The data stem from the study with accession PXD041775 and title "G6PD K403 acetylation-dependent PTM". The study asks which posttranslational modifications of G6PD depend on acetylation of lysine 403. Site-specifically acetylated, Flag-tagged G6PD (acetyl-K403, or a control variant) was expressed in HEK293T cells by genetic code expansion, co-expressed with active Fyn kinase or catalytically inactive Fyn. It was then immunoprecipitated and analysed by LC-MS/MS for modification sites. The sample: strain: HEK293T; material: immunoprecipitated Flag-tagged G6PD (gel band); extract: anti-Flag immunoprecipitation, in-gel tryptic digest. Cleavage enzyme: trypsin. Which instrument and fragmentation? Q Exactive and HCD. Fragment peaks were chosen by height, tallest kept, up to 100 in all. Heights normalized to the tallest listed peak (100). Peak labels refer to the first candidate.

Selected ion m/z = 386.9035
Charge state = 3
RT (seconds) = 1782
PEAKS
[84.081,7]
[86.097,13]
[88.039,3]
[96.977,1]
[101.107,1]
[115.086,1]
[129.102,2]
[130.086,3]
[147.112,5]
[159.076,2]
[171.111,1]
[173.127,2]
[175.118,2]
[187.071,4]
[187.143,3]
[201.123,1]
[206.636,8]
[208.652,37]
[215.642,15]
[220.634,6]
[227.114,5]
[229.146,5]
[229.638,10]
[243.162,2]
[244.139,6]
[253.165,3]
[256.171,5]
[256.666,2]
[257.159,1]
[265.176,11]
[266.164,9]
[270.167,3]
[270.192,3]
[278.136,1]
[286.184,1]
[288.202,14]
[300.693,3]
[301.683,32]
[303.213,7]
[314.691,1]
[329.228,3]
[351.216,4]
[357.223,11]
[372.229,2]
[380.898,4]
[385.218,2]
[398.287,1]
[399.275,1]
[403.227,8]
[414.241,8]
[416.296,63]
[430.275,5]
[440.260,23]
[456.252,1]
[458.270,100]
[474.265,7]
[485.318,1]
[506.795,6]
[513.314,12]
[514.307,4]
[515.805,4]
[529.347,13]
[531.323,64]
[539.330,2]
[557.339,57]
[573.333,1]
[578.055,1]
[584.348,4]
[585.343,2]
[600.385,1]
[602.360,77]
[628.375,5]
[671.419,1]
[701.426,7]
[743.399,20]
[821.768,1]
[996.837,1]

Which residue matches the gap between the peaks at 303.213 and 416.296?
Gap: 113.083 | Match: leucine or isoleucine (L/I) | Residue mass: 113.084

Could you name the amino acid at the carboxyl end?
Lysine [K].

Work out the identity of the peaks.
147.11 is y1 +K | 303.21 is y2 +R | 416.30 is y3 +I | 208.65 is y3 2+ | 531.32 is y4 +D | 266.16 is y4 2+ | 602.36 is y5 +A | 301.68 is y5 2+ | 701.43 is y6 +V | 351.22 is y6 2+ | 244.14 is b2 +SR | 357.22 is b3 +L | 458.27 is b4 +T | 229.64 is b4 2+ | 557.34 is b5 +V | 628.38 is b6 +A | 314.69 is b6 2+ | 743.40 is b7 +D | 506.80 is b9 2+ +IR | 129.10 is y1-H2O | 130.09 is y1-NH3 | 286.18 is y2-NH3 | 398.29 is y3-H2O | 513.31 is y4-H2O | 257.16 is y4-H2O 2+ | 584.35 is y5-H2O | 227.11 is b2-NH3 | 440.26 is b4-H2O | 220.63 is b4-H2O 2+ | 539.33 is b5-H2O | 270.17 is b5-H2O 2+ | 329.23 is a3 | 430.28 is a4 | 529.35 is a5 | 380.90 is parent-H2O 3+ | 159.08 is int. AD-CO | 171.11 is int. VA | 173.13 is int. TV-CO | 187.07 is int. AD | 201.12 is int. TV | 270.19 is int. RL | 385.22 is int. DIR | 456.25 is int. ADIR | 84.08 is immonium K-NH3 | 86.10 is immonium L/I | 88.04 is immonium D | 101.11 is immonium K

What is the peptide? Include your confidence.
SRLTVADIRK
Confidence: secure, 99%